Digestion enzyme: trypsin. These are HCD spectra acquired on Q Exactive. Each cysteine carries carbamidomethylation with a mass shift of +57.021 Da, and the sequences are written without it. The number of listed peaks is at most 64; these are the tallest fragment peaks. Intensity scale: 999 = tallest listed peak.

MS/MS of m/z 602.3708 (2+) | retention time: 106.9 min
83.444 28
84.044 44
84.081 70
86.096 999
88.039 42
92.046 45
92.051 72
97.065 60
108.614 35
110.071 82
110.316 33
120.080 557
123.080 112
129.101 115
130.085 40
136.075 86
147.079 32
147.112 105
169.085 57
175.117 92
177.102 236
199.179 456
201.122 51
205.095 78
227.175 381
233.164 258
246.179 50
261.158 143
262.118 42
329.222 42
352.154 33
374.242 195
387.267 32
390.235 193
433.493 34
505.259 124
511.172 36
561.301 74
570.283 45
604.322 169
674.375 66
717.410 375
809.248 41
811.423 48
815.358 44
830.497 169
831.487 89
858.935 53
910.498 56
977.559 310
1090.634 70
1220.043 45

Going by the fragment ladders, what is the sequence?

Precursor: m/z 602.3708; charge: 2+; neutral mass: 1202.727 Da.

From the C-terminus, the y series, with water plus one proton (19.018) as its origin:
y1 147.112: +128.094 = K
y2 246.179: +99.067 = V
y4 390.235: +144.056 = a gap (could be G + S, in either order)
y5 505.259: +115.024 = D
y6 604.322: +99.063 = V
y7 717.410: +113.088 = L/I
y8 830.497: +113.087 = L/I
y9 977.559: +147.062 = F
y10 1090.634: +113.075 = L/I
Last y ion to whole peptide (MH+): 113.10 = L/I

The b-ion series, read from the N-terminus, with a start of 1.007 (one proton):
b2 227.175: +226.168 = a gap consistent with L/I + L/I
b3 374.242: +147.067 = F

These singly charged ions give only part of the sequence: LLFLLVD<144.056>VK. L = Leu or Ile.

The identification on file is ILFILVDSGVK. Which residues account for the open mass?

SG accounts for the 144.056 gap (calc. 144.053).
The whole peptide comes to 1202.727 Da, against 1202.727 measured.

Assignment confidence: 0.99
Peak labels: imm L/I at 86.096, imm F at 120.080, a2 at 199.179, b2 at 227.175, y7 at 717.410, y9 at 977.559, int. LF-CO at 233.164, b3 at 374.242, y4 at 390.235, y6 at 604.322, y8 at 830.497, int. LF at 261.158, y5 at 505.259, y1-H2O at 129.101, y1 at 147.112, y10 at 1090.634, imm K-NH3 at 84.081, y2 at 246.179, imm D at 88.039, y1-NH3 at 130.085